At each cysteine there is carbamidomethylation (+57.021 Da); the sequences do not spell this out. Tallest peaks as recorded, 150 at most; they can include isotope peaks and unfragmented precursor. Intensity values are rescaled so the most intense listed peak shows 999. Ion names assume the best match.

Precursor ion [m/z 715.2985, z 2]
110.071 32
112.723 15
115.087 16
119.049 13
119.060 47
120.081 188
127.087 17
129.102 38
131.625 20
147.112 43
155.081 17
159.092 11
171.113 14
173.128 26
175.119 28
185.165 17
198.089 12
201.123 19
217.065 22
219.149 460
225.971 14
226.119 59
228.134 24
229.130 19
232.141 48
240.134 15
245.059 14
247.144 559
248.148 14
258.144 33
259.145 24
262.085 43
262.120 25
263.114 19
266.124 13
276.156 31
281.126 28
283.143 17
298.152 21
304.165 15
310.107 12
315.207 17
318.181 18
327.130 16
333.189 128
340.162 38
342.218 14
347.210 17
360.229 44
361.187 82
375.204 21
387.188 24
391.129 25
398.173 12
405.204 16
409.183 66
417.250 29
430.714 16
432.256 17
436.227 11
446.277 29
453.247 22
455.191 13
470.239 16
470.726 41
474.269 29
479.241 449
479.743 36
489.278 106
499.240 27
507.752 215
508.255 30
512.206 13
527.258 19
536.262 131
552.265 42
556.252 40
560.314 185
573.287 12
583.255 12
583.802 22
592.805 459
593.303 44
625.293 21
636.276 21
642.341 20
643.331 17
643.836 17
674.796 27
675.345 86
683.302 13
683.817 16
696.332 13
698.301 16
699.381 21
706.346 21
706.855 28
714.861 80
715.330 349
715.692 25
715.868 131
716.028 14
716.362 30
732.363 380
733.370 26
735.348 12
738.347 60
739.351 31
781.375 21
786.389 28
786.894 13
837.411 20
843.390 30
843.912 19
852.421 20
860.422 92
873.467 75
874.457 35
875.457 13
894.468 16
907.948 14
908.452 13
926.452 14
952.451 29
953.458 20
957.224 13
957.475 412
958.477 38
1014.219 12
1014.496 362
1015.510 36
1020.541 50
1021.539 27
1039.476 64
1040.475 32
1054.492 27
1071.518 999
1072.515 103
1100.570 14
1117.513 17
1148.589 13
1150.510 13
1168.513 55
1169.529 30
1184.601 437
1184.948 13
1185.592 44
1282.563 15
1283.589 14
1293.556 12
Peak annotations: 120.08 = immonium F, 129.10 = y1-H2O, 147.11 = y1, 159.09 = immonium W, 198.09 = b2-CH4SO, 245.06 = b2-NH3, 258.14 = y2-H2O, 262.09 = b2, 276.16 = y2, 327.13 = b3-CH4SO, 387.19 = y3-H2O, 391.13 = b3, 405.20 = y3, 552.27 = y4, 683.30 = precursor-CH4SO²⁺, 738.35 = y5, 739.35 = y5 iso1, 837.41 = y6, 952.45 = y7, 953.46 = y7 iso1, 1039.48 = y8, 1040.48 = y8 iso1, 1150.51 = y9-H2O, 1168.51 = y9, 1282.56 = y10
Top candidate: M[+15.9949]NESDVWFEEK
How sure: 90%
Not ruled out: nothing close
PTMs: oxidation on M1
Chemical formula: C62H88N14O23S
Calculated monoisotopic mass: 1428.5867 Da
Precursor mass error: -3.0 ppm
Intensity explained: 9%
Stretches of unproven order: none
Likely co-fragmented peptide: FVIGGPQGDAGVTGR (2+), giving 175.12 = y1, 232.14 = y2, 247.14 = b2, 333.19 = y3, 360.23 = b3, 417.25 = b4, 432.26 = y4, 474.27 = b5, 489.28 = y5, 560.31 = y6, 675.35 = y7, 699.38 = b7, 732.36 = y8, 860.42 = y9, 957.48 = y10, 1014.50 = y11, 1071.52 = y12, 1184.60 = y13

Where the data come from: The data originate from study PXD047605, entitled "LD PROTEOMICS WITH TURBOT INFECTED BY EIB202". The material is from Scophthalmus maximus. Experimental condition: material: liver lipid droplets; time: 48 hours post-injection; treatment: PBS injection (control). The digest was prepared with trypsin. MS instrument: Q Exactive HF | fragmentation: HCD.